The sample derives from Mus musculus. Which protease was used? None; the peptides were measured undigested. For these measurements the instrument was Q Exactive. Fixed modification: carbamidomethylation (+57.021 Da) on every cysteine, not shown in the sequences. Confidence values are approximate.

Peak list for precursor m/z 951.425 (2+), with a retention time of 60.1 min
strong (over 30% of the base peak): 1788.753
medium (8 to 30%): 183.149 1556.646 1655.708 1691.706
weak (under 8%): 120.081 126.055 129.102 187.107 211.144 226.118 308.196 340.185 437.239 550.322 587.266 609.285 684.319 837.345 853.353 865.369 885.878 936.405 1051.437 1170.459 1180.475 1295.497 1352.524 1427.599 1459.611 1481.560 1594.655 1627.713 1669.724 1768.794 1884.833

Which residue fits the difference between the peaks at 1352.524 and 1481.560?
For a gap of 129.036, the match is glutamate (E), with residue mass 129.043.

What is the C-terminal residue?
Aspartate (D).

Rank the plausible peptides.
IPPLEGDEDASRMEEVD, confident, 99%

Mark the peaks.
a2 = 183.149; b2 = 211.144; b3 = 308.196; int PLE = 340.185; int PPLE = 437.239; b5 = 550.322; int PPLEGD = 609.285; y15-H2O 2+ = 837.345; y7 = 865.369; y16-H2O 2+ = 885.878; y8 = 936.405; y9 = 1051.437; y10 = 1180.475; y11 = 1295.497; y12 = 1352.524; y13 = 1481.560; y14 = 1594.655; b15 = 1669.724; y15 = 1691.706; b16 = 1768.794; y16 = 1788.753

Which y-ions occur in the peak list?
y7, y8, y9, y10, y11, y12, y13, y14, y15 and y16.

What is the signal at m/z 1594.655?
What appears at m/z 1594.655 is y14, namely the last 14 residues (LEGDEDASRMEEVD), charge 1+.